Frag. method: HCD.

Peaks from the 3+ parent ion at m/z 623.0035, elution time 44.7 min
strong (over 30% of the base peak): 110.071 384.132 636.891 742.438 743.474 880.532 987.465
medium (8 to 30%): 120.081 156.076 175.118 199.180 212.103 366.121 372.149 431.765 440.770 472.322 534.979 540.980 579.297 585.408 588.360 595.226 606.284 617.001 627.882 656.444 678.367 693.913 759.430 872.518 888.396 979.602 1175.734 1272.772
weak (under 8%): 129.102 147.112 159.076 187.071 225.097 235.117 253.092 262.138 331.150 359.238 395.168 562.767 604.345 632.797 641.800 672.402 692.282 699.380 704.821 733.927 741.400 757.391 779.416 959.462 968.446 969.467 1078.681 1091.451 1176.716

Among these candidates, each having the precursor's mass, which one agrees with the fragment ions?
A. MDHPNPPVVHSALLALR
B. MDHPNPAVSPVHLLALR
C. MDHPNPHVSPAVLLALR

MDHPNPPVVHSALLALR, candidate A. Match counts for b and y ions: 23 for A, 14 for B and 14 for C.

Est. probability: 0.99
Fragment matches: 110.07 = H immonium, 159.08 = internal SA, 175.12 = y1, 212.10 = internal PN, 225.10 = internal HS, 235.12 = internal HP, 253.09 = internal DH, 359.24 = y3, 366.12 = b3-H2O, 384.13 = b3, 395.17 = b7 2+, 431.77 = y8-H2O 2+, 440.77 = y8 2+, 472.32 = y4, 540.98 = y15 3+, 562.77 = b10 2+, 585.41 = y5, 588.36 = y11 2+, 595.23 = b5, 604.35 = internal PNPPVV, 606.28 = b11 2+, 617.00 = precursor-H2O 3+, 627.88 = y12-H2O 2+, 632.80 = b12-H2O 2+, 636.89 = y12 2+, 641.80 = b12 2+, 656.44 = y6, 692.28 = b6, 693.91 = y13 2+, 733.93 = y14-NH3 2+, 742.44 = y14 2+, 743.47 = y7, 880.53 = y8, 888.40 = b8, 969.47 = b9-H2O, 979.60 = y9, 987.47 = b9, 1272.77 = y12